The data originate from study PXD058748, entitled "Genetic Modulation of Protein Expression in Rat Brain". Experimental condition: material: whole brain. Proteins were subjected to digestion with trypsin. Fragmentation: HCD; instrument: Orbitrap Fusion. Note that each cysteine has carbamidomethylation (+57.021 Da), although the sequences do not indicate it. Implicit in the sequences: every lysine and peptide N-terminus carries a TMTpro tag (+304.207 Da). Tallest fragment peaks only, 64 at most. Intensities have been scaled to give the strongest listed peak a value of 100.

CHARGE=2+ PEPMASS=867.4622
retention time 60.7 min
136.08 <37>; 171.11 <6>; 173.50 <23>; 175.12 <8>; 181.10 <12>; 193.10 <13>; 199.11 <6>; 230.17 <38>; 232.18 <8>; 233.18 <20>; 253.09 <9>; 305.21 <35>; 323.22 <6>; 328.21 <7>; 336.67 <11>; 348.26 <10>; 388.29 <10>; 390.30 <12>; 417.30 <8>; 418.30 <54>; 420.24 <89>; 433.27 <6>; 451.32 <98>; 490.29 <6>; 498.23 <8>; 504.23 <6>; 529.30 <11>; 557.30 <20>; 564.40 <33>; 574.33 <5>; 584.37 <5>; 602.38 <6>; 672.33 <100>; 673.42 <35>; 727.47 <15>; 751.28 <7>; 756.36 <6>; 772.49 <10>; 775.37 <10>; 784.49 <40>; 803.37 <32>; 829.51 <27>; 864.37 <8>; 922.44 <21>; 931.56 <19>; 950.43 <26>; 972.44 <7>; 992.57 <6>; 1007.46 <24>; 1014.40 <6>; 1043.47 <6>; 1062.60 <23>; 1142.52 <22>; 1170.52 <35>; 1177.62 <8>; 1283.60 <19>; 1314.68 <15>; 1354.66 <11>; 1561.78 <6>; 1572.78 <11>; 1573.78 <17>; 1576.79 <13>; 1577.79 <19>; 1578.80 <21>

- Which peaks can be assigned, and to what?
  y1 +K: 451.32
y2 +I: 564.40
y3 +Y: 727.47
y4 +G: 784.49
y5 +F: 931.56
y6 +M: 1062.60
y7 +D: 1177.62
y8 +H: 1314.68
b1 +D: 420.24
b2 +H: 557.30
b3 +D: 672.33
b4 +M: 803.37
b5 +F: 950.43
b6 +G: 1007.46
b6 2+: 504.23
b7 +Y: 1170.52
b8 +I: 1283.60
a2: 529.30
a4: 775.37
a5: 922.44
a7: 1142.52
internal-HD: 253.09
imm. Y: 136.08
intact tag: 305.21

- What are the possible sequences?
  DHDMFGYIK (firm, 99%)

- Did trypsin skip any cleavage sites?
  Missed sites: 0.

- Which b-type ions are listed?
  b1, b2, b3, b4, b5, b6, b7 and b8.